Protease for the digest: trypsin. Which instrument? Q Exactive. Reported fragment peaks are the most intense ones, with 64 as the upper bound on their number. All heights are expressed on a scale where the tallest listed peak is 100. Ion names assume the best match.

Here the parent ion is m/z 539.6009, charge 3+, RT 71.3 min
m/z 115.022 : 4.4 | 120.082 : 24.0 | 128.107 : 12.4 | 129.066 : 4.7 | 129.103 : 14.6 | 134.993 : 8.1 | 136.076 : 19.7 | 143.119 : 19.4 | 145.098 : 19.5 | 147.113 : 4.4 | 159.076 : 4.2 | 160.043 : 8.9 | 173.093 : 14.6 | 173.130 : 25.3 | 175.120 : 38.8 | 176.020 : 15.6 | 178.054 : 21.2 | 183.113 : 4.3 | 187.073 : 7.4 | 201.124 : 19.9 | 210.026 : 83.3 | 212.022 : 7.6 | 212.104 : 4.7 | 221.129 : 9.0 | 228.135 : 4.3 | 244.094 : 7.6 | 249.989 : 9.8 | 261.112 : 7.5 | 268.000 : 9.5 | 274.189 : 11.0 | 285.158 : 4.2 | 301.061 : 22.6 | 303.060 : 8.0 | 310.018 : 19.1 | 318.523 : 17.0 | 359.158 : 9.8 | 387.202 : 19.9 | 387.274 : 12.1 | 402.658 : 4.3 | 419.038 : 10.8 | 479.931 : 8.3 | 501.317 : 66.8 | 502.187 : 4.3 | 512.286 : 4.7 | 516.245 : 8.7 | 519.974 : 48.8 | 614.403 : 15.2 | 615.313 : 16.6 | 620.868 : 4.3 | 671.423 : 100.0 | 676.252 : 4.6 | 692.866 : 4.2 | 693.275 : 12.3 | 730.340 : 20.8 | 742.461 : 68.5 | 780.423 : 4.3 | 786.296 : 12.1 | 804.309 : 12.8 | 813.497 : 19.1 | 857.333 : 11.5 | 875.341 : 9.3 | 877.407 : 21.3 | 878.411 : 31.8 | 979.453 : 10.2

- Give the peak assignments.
  175.120 [y1] | 274.189 [y2] | 387.274 [y3] | 501.317 [y4] | 614.403 [y5] | 671.423 [y6] | 742.461 [y7] | 813.497 [y8] | 173.093 [b2] | 359.158 [b4] | 676.252 [b7] | 804.309 [b8] | 875.341 [b9] | 212.104 [b3-H2O] | 786.296 [b8-H2O] | 857.333 [b9-H2O] | 145.098 [a2] | 285.158 [GIN internal]

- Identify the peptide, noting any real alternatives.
  ATGEN(deam)SDQAAGINIVR
Probability correct: 90%
Alternative assignments: none in contention